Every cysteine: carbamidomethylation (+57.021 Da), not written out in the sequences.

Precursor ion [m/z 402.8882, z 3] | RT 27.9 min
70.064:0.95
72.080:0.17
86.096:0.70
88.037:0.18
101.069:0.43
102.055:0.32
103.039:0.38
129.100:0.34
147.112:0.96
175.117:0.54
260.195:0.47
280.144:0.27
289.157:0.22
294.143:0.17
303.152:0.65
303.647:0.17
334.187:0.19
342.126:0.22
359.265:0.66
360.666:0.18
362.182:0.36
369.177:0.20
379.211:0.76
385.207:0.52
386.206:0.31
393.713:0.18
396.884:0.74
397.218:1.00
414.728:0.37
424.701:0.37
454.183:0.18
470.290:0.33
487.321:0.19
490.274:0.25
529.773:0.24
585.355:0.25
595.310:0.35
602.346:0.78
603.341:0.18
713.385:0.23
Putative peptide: QHIPEDQVLK
Confidence: 99%
Modified residues: none
Chemical formula: C53H87N15O17
Monoisotopic mass: 1205.6404 Da
Mass error: +1.9 ppm
Protein: NmrA-like domain-containing protein (L484_018564, W9QRT5)
Protein positions: 343-352
Observed mass: 1205.643 Da
Peak assignments: 70.064 (Imm-P), 72.080 (Imm-V), 86.096 (Imm-L/I), 88.037 (Imm-D), 101.069 (a1), 102.055 (Imm-E), 129.100 (y1-18), 147.112 (y1), 260.195 (y2), 303.152 (b5(2+)), 342.126 (PED internal), 359.265 (y3), 360.666 (b6(2+)), 362.182 (b3-17), 379.211 (b3), 396.884 (precursor-18(3+)), 397.218 (precursor-17(3+)), 414.728 (y7(2+)), 424.701 (b7(2+)), 470.290 (y4-17), 487.321 (y4), 602.346 (y5), 713.385 (y6-18)

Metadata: Species: Morus alba. Sample conditions: material: suspension culture cells; extract: total protein, phenol extraction, tryptic digest. Digestion: trypsin. Spectra were recorded on 6550 iFunnel Q-TOF LC/MS using CID fragmentation.